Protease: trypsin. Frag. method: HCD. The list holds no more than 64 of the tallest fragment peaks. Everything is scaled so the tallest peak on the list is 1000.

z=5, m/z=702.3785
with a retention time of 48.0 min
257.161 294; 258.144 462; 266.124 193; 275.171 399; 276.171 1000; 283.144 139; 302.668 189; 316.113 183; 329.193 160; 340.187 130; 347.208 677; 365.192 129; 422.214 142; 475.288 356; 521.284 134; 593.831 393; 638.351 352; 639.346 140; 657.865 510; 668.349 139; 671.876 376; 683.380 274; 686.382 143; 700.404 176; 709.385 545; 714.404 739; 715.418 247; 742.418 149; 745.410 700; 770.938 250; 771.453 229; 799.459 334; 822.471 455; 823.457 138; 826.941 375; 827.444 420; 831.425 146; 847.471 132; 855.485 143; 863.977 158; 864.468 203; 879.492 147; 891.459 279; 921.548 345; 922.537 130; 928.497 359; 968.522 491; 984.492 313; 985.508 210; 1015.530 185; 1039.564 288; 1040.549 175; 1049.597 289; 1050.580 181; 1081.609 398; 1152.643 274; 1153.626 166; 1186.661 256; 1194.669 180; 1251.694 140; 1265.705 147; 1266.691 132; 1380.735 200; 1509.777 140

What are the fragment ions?
y2 at 275.171 | y4 at 475.288 | y5 at 638.351 | y6 at 709.385 | y7 at 822.471 | y8 at 921.548 | y9 at 1049.597 | y10 at 1186.661 | y10^2+ at 593.831 | y12^2+ at 671.876 | y13^2+ at 745.410 | y14^2+ at 826.941 | y15^2+ at 891.459 | y17^2+ at 984.492 | b2 at 276.171 | b3 at 347.208 | b6 at 686.382 | b7 at 799.459 | b11^2+ at 657.865 | b12^2+ at 714.404 | b13^2+ at 770.938 | b15^2+ at 863.977 | b16^2+ at 928.497 | y2-H2O at 257.161 | y2-NH3 at 258.144 | b3-H2O at 329.193 | int HQ at 266.124 | int GEE at 316.113 | int PEL at 340.187 | int VHQ at 365.192 | int GVHQ at 422.214 | y14^2+ isotope at 827.444

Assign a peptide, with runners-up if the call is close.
{"FKAPELLFRPDLIGEEYFGVHQVLAYSIQK": "99%"}

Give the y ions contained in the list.
y2, y4, y5, y6, y7, y8, y9, y10, y12, y13, y14, y15 and y17.

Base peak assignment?
That's b2 at m/z 276.171, in other words the first 2 residues (FK), charge 1+.

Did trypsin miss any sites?
Yes, 1; the enzyme did not cut after K2.

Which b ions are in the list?
b2, b3, b6, b7, b11, b12, b13, b15 and b16.